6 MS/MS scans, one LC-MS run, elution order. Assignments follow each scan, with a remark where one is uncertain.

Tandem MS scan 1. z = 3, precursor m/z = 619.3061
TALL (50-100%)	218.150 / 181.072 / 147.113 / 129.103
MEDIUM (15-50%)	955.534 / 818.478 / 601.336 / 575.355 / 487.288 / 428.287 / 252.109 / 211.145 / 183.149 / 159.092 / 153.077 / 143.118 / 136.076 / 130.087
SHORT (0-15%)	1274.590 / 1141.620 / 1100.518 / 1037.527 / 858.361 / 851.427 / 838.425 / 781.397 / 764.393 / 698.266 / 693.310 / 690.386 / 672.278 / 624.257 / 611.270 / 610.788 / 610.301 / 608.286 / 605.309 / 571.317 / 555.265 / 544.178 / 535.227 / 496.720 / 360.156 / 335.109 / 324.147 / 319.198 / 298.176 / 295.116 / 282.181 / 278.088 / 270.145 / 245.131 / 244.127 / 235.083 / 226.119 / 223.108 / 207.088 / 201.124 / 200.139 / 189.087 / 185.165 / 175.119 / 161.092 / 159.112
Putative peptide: [+43.0058]-HNGPEHWHKDFPIAK (0.99)
Elemental formula: C85H118N26O22
Observed mass: 1854.896 Da
Assigned peaks:
ion	m/z
y1	147.113
y2	218.150
y4	428.287
y5	575.355
y6	690.386
y7	818.478
y8	955.534
y9	1141.620
y9 2+	571.317
y13 2+	781.397
y14 2+	838.425
b1	181.072
b2	295.116
y1-H2O	129.103
y1-NH3	130.087
y2-H2O	200.139
y2-NH3	201.124
b2-NH3	278.088
b3-NH3	335.109
b6-NH3	698.266
a1	153.077
a3	324.147
PI-CO internal	183.149
PI internal	211.145
KD internal	244.127
PIA internal	282.181
DFP internal	360.156
imm(W)	159.092

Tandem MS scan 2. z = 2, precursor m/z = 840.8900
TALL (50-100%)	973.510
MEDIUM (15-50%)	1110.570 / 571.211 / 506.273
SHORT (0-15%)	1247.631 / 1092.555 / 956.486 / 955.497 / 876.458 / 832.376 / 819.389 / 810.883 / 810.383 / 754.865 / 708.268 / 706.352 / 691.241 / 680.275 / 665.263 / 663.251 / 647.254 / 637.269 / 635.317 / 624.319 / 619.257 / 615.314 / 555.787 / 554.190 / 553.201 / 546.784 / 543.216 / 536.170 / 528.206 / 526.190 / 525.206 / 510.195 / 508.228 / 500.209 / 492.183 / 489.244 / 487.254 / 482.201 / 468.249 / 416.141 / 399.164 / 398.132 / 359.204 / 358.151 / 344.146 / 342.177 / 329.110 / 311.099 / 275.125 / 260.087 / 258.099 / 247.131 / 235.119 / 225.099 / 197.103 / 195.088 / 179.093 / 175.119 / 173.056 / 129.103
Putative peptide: [+43.0058]-ESSSHHPGIAEFPSR (0.99)
Elemental formula: C71H105N23O25
Observed mass: 1679.765 Da
Assigned peaks:
ion	m/z
y1	175.119
y3	359.204
y4	506.273
y5	635.317
y6	706.352
y8	876.458
y9	973.510
y9 2+	487.254
y10	1110.570
y10 2+	555.787
y11	1247.631
y11 2+	624.319
y14 2+	754.865
b1	173.056
b2	260.087
b5	571.211
b6	708.268
y3-NH3	342.177
y4-NH3	489.244
y9-H2O	955.497
y9-NH3	956.486
y10-H2O	1092.555
y10-H2O 2+	546.784
y11-H2O 2+	615.314
b3-H2O	329.110
b4-H2O	416.141
b5-H2O	553.201
a5	543.216
a6	680.275
prec-NH3 2+	832.376
SH-CO internal	197.103
SH internal	225.099
HP internal	235.119
HH-CO internal	247.131
HH internal	275.125
SSSH internal	399.164
PGIAE internal	468.249

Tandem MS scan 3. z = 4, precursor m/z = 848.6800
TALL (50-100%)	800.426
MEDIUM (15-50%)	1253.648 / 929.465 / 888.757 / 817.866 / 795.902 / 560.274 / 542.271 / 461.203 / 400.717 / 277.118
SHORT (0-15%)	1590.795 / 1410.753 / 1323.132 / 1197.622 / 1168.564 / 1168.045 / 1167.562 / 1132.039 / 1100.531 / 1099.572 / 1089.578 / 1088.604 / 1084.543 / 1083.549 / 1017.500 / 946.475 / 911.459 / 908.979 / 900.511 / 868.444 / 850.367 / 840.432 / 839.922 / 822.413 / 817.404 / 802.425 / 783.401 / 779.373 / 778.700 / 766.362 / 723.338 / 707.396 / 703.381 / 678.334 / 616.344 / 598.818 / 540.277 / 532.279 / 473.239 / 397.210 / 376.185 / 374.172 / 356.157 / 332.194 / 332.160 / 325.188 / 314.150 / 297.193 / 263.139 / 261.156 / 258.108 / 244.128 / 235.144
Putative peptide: SPFEVYVDKSQGDASKVTAQGPGLEPSGNIANK selected as M+1 (0.90)
Elemental formula: C147H232N40O52
Observed mass: 3390.691 Da (M+1 peak)
Assigned peaks:
ion	m/z
y2	261.156
y3	332.194
y6	616.344
y7	703.381
y8	800.426
y8 2+	400.717
y9	929.465
y11	1099.572
y12 2+	598.818
y13	1253.648
b3	332.160
b4	461.203
b5	560.274
b6	723.338
b7	822.413
y2-NH3	244.128
y8-NH3	783.401
y9-H2O	911.459
b3-H2O	314.150
a5	532.279
VY-CO internal	235.144
VY internal	263.139
FE internal	277.118
GPGL internal	325.188
PSGN internal	356.157
PFE internal	374.172
FEV internal	376.185
PGLE internal	397.210
PFEV internal	473.239
PSGNIA internal	540.277

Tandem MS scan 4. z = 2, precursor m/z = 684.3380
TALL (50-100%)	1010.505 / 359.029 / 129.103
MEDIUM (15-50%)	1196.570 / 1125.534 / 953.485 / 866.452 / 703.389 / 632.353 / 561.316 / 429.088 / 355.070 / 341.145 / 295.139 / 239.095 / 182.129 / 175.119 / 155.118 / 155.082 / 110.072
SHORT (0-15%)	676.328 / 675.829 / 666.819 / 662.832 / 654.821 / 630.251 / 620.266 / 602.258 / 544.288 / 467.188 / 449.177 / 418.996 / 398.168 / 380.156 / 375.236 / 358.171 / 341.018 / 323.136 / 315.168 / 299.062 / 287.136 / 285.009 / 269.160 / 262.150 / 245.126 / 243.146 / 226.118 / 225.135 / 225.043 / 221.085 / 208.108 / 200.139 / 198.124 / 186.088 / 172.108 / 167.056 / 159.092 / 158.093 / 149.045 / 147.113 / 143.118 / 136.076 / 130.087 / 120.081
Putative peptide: [+43.0058]-KADGSYAAWLSR (0.99)
Elemental formula: C60H90N18O19
Observed mass: 1366.661 Da
Assigned peaks:
ion	m/z
y1	175.119
y2	262.150
y3	375.236
y4	561.316
y5	632.353
y6	703.389
y7	866.452
y8	953.485
y9	1010.505
y10	1125.534
y11	1196.570
b1	172.108
b2	243.146
b3	358.171
y1-NH3	158.093
y2-NH3	245.126
y4-NH3	544.288
b2-H2O	225.135
b2-NH3	226.118
b3-NH3	341.145
b4-NH3	398.168
prec-NH3 2+	675.829
imm(Y)	136.076
imm(W)	159.092
prec-NH3 2+ M+1	676.328

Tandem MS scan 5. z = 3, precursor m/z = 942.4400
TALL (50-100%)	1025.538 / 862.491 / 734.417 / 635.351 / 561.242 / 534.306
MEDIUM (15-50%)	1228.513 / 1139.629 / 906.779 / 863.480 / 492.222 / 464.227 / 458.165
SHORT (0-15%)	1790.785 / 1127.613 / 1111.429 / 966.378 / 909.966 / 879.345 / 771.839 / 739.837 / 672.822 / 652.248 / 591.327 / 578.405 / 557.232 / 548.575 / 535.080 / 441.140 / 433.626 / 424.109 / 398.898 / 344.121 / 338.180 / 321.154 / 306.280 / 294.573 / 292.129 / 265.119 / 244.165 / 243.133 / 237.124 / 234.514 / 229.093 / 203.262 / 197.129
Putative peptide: QATAHC[+57.0215]PNSYVNNNDIYQVTPVYR selected as M+1 (0.35); Q[+0.9840]ATAHC[+57.0215]PNSYVNNNDIYQVTPVYR (0.15); QATAHC[+57.0215]PNSYVNNN[+0.9840]DIYQVTPVYR (0.10); QATAHC[+57.0215]PNSYVNN[+0.9840]NDIYQVTPVYR (0.10)
Observed mass: 2824.298 Da (M+1 peak)
Assigned peaks (first sequence):
ion	m/z
y2	338.180
y4	534.306
y5	635.351
y6	734.417
y7	862.491
y8	1025.538
y2-NH3	321.154
b5-NH3	492.222
b6-NH3	652.248
b10-NH3 2+	557.232
PV internal	197.129
NN internal	229.093
YQ internal	292.129
NND internal	344.121
NNND internal	458.165

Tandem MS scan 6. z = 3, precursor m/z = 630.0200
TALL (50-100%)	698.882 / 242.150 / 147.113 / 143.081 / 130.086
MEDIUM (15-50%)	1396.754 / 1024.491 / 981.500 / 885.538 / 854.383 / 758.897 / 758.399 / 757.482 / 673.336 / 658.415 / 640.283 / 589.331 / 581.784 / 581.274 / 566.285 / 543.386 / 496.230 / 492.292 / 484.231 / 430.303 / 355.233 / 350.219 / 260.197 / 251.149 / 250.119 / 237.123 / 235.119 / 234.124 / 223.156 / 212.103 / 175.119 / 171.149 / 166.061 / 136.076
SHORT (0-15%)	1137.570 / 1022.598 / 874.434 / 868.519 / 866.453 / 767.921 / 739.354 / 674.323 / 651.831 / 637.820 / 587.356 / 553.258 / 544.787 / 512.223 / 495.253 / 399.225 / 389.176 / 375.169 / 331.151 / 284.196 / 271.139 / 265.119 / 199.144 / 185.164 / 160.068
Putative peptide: [+43.0058]-VVLHPNYHQVDIGLIK (0.99)
Elemental formula: C87H138N24O23
Observed mass: 1887.038 Da
Assigned peaks:
ion	m/z
y1	147.113
y2	260.197
y4	430.303
y5	543.386
y6	658.415
y7	757.482
y8	885.538
y9	1022.598
y12	1396.754
y12 2+	698.882
b1	143.081
b2	242.150
b3	355.233
b4	492.292
b7	866.453
b9 2+	566.285
b11 2+	673.336
y1-NH3	130.086
y8-NH3	868.519
y13-NH3 2+	758.897
PN internal	212.103
LH-CO internal	223.156
HP internal	235.119
LH internal	251.149
IGL internal	284.196
VLH internal	350.219
PNY internal	375.169
DIGL internal	399.225
HPNY internal	512.223
PNYHQ internal	640.283
PNYHQV internal	739.354
imm(Y)	136.076

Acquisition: Material from Homo sapiens was analysed. Conditions of this sample: material: lung tissue; clinical group: adjacent non-tumor lung; method: label-free LC-MS/MS, Q Exactive, basic reversed-phase fractionation; fraction: bRPLC fraction 07. For digestion, trypsin was used. Frag. method: HCD.